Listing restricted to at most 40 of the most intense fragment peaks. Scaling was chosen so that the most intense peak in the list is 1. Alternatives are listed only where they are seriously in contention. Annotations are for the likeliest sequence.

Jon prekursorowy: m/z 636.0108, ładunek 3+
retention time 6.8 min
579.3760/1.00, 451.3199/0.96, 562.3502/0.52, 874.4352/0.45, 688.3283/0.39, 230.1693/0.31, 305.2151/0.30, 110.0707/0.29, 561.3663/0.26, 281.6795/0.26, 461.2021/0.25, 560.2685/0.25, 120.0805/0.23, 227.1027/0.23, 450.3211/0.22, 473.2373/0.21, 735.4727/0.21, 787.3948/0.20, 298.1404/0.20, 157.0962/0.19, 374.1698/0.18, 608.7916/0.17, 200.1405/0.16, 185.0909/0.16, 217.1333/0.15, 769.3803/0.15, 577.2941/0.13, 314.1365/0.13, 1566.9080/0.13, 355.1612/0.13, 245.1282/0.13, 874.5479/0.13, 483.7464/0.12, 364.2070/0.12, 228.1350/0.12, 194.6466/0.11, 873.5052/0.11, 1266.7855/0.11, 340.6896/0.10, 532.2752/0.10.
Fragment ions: {"579.3760": "y2", "451.3199": "y1", "562.3502": "y2-NH3", "874.4352": "b8", "688.3283": "b6", "305.2151": "cleaved tag", "561.3663": "y2-H2O", "281.6795": "y2-NH3++", "461.2021": "b4", "560.2685": "b5", "120.0805": "imm(F)", "227.1027": "internal PE", "473.2373": "internal PFEV", "735.4727": "y4", "787.3948": "b7", "298.1404": "internal PEA", "157.0962": "a2", "374.1698": "internal PFE", "200.1405": "internal VQ-CO", "185.0909": "b2", "217.1333": "internal PF-CO", "769.3803": "b7-H2O", "314.1365": "internal SPE", "355.1612": "internal PEAG", "245.1282": "internal PF", "228.1350": "internal VQ", "532.2752": "a5"}
Sequence: SPFEVQVSPEAGVQK(+304.21) [99%]
Modifications: a TMTpro tag on K15
Molecular formula: C79[13C]7H137N19[15N]2O27
Error: -3.3 ppm
Backbone bonds with an ion: 9 of 14
Neutral mass: 1905.011 Da

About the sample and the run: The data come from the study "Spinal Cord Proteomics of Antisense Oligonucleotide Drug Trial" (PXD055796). The sample was sourced from Homo sapiens. Conditions of this sample: run type: fraction series; material: spinal cord tissue; extract: high-pH reversed-phase peptide fraction; fraction: 58. enzyme=trypsin. Instrument and fragmentation method: Orbitrap Astral, HCD.